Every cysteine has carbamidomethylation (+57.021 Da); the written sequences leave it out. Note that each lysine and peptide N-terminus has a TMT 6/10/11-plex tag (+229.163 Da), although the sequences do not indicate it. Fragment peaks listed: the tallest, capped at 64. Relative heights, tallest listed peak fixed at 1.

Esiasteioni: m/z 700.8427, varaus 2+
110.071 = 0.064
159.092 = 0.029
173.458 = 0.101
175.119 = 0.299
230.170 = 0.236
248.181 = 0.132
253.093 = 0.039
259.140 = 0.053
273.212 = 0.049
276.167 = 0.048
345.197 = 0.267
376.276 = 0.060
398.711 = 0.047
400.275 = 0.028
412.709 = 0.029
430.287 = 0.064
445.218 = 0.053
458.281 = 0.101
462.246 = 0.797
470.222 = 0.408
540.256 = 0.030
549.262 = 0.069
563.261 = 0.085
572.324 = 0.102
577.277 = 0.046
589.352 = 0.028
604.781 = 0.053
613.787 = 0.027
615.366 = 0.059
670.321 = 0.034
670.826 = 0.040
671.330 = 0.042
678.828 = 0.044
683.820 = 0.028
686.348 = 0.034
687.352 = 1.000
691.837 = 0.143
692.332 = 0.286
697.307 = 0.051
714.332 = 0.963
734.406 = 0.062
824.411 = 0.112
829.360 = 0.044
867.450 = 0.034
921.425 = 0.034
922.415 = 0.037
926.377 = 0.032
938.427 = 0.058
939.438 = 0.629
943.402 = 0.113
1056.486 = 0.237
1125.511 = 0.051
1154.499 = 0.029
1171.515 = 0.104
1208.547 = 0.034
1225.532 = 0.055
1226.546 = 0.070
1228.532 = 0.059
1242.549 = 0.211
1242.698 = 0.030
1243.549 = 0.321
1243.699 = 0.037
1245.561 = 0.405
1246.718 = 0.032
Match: DINDHDWTR
Estimated probability: 0.99
Alternatives: none in contention
Intensity explained: 74%
Bond coverage: 8 of 8
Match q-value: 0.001
From protein: Semenogelin-2 (SEMG2, Q02383)
Species: Homo sapiens
Specificity: one end was not made by the enzyme
Residues the ladder does not order: none
Labelled peaks: 175.12 -> y1, 276.17 -> y2, 462.25 -> y3, 577.28 -> y4, 714.33 -> y5, 829.36 -> y6, 943.40 -> y7, 1056.49 -> y8, 345.20 -> b1, 458.28 -> b2, 572.32 -> b3, 687.35 -> b4, 824.41 -> b5, 412.71 -> b5^2, 939.44 -> b6, 470.22 -> b6^2, 1125.51 -> b7, 563.26 -> b7^2, 613.79 -> b8^2, 259.14 -> y2-NH3, 445.22 -> y3-NH3, 697.31 -> y5-NH3, 926.38 -> y7-NH3, 670.32 -> b4-NH3, 921.43 -> b6-H2O, 922.42 -> b6-NH3, 1208.55 -> b8-H2O, 604.78 -> b8-H2O^2, 430.29 -> a2, 691.84 -> precursor-H2O^2, 692.33 -> precursor-NH3^2, 253.09 -> int(DH), 110.07 -> immonium H, 159.09 -> immonium W, 230.17 -> whole tag

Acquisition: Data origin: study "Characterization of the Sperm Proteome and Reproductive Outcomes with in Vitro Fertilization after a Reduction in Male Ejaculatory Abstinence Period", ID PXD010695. This one is from Homo sapiens. Sample conditions: material: sperm from semen; clinical group: normal. Enzymatic digestion was performed using trypsin. Acquisition: HCD on Orbitrap Fusion.